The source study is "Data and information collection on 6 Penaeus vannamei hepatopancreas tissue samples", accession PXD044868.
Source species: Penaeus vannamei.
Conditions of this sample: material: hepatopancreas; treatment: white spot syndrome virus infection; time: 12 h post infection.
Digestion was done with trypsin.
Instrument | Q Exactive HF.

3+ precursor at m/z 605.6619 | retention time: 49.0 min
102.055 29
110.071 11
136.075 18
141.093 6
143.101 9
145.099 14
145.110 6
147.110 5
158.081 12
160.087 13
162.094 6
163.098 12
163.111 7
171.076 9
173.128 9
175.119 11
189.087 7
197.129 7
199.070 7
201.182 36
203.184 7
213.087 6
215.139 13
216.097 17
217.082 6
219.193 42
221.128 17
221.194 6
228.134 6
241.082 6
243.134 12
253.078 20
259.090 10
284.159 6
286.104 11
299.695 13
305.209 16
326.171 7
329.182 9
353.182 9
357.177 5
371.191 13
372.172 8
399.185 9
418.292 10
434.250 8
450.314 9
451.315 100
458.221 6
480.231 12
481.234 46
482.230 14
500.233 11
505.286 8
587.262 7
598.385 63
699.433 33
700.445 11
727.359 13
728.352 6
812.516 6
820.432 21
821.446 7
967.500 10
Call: ESSITNLEELTFK(itraq8)
Match confidence: 90%
Other candidates: nothing close
Elemental formula: C73[13C]7H131N18[15N]O28; Theoretical neutral mass: 1813.9616 Da; Error: +1.2 ppm; Intensity explained: 39%; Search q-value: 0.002; Measured neutral mass: 1813.964 Da; Order not shown by the fragments: E1-S2, S3-E9
Ions assigned: 451.315 = y1 | 598.385 = y2 | 699.433 = y3 | 102.055 = a1 | 305.209 = cleaved tag | 727.359 = b7-H2O | 299.695 = y2++ | 500.233 = b5-H2O | 286.104 = b3-H2O | 329.182 = internal ITN | 399.185 = b4-H2O | 372.172 = internal LEE | 199.070 = b2-H2O | 189.087 = a2 | 458.221 = internal TNLE | 217.082 = b2 | 812.516 = y4 | 357.177 = internal NLE